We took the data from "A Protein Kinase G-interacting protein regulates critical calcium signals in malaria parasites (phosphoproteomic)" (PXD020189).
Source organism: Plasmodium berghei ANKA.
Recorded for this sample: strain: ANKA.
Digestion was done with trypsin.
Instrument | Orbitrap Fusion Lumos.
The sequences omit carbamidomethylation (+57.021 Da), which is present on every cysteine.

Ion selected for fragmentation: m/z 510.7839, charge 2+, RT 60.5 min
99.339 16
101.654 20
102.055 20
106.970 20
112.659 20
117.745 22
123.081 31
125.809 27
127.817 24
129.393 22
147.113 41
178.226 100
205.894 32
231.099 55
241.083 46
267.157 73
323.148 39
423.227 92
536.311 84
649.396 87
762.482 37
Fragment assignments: 147.113 = y1, 423.227 = y3, 536.311 = y4, 649.396 = y5, 762.482 = y6, 241.083 = b2-H2O, 102.055 = a1, 231.099 = a2
Candidates:
1) EEILIFEK [almost certain]
PTMs: none
Elemental formula: C48H77N9O15
Theoretical neutral mass: 1019.5539 Da
Precursor mass error: -0.7 ppm
Bond coverage: 5 of 7
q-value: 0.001
From protein: Dynein heavy chain, putative (PBANKA_0416100, A0A509AED0)
Protein positions: 1839-1846
Species: Plasmodium berghei
Measured neutral mass: 1019.553 Da
Stretches of unproven order: F6-E7